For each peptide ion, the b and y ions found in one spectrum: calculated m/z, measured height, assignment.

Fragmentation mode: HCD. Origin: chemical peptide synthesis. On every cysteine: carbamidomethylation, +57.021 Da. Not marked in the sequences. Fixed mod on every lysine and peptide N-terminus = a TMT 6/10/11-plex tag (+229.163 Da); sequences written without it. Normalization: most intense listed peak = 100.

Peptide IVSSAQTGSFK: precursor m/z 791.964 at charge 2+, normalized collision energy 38
343.254	100	b1
376.276	43	y1
442.323	51	b2
523.344	20	y2
529.355	26	b3
610.376	14	y3
616.387	22	b4
667.398	29	y4
687.424	18	b5
768.445	31	y5
815.482	21	b6
896.504	13	y6
916.530	8	b7
967.541	13	y7
973.552	5	b8
1054.573	13	y8
1060.584	7	b9
1141.605	22	y9
1207.652	3	b10
1240.673	24	y10

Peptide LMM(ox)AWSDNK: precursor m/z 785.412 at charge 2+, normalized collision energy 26
343.254	44	b1
376.276	27	y1
474.295	31	b2
490.319	100	y2
605.346	13	y3
614.289	2	y8 2+
621.330	13	b3
692.378	47	y4
878.457	39	y5
949.494	23	y6
965.479	4	b6
1080.506	39	b7
1096.529	7	y7
1227.570	16	y8

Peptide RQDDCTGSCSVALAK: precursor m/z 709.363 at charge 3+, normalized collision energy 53
193.639	11	b1 2+
257.669	7	b2 2+
315.182	64	b3 2+
372.696	100	b4 2+
376.276	51	y1
386.271	27	b1
447.313	58	y2
452.711	8	b5 2+
503.235	7	b6 2+
514.330	4	b2
531.745	11	b7 2+
560.397	16	y3
575.261	5	b8 2+
629.357	17	b3
631.434	11	y4
744.384	21	b4
904.414	2	b5
1062.484	3	b7

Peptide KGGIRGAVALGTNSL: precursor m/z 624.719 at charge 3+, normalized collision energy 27
132.102	18	y1
219.134	95	y2
294.218	3	b1 2+
333.177	25	y3
434.225	5	y4
485.832	5	b5 2+
491.246	8	y5
549.861	5	b7 2+
599.395	30	b8 2+
634.914	78	b9 2+
675.367	3	y7
691.456	90	b10 2+
719.967	70	b11 2+
770.490	97	b12 2+
827.512	100	b13 2+
871.028	23	b14 2+

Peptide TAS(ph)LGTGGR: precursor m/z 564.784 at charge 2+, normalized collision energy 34
175.119	100	y1
232.140	6	y2
289.162	26	y3
331.218	35	b1
390.210	15	y4
402.255	23	b2
447.231	35	y5
560.315	76	y6
569.253	9	b3

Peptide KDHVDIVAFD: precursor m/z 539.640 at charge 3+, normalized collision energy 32
134.045	5	y1
281.113	21	y2
351.731	7	b2 2+
352.150	1	y3
420.261	5	b3 2+
469.795	6	b4 2+
527.308	100	b5 2+
583.850	72	b6 2+
633.385	58	b7 2+
668.903	52	b8 2+
702.455	3	b2

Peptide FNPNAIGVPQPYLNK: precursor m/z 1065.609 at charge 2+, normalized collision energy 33
376.276	23	y1
377.239	28	b1
490.319	29	y2
491.282	66	b2
544.819	2	y7 2+
588.334	6	b3
603.403	20	y3
702.377	17	b4
766.466	3	y4
773.414	36	b5
820.472	1	y13 2+
863.519	66	y5
886.498	34	b6
943.520	42	b7
991.577	3	y6
1042.588	62	b8
1088.630	100	y7
1187.699	6	y8
1244.720	21	y9
1267.700	9	b10
1357.804	7	y10
1428.841	3	y11
1527.816	1	b12
1542.884	1	y12
1639.937	5	y13
1753.980	1	y14
1754.943	1	b14

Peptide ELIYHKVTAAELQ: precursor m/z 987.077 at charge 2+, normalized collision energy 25
147.076	3	y1
260.160	5	y2
359.213	10	b1
472.297	11	b2
585.381	21	b3
621.884	12	b6 2+
632.325	3	y6
671.418	21	b7 2+
721.942	17	b8 2+
748.444	15	b4
757.461	31	b9 2+
792.979	33	b10 2+
807.974	4	y12 2+
857.501	82	b11 2+
885.503	8	b5
914.043	100	b12 2+
1088.651	10	y8
1225.710	8	y9
1242.761	4	b6
1388.774	8	y10

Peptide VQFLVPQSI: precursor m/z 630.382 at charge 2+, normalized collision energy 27
219.134	8	y2
329.239	1	b1
347.193	2	y3
444.245	61	y4
457.297	2	b2
543.314	2	y5
604.366	4	b3
717.450	19	b4
816.518	100	b5
1041.629	6	b7

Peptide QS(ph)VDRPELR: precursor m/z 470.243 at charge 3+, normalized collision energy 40
175.119	78	y1
257.653	19	y4 2+
288.203	100	y2
335.703	58	y5 2+
358.229	24	b1
393.217	5	y6 2+
417.246	13	y3
442.751	5	y7 2+
514.298	77	y4
561.263	2	b7 2+

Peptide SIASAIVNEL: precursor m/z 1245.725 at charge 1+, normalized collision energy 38
317.202	40	b1
430.286	38	b2
501.323	44	b3
588.355	80	b4
659.393	100	b5
772.477	41	b6
871.545	10	b7
985.588	5	b8
1114.631	2	b9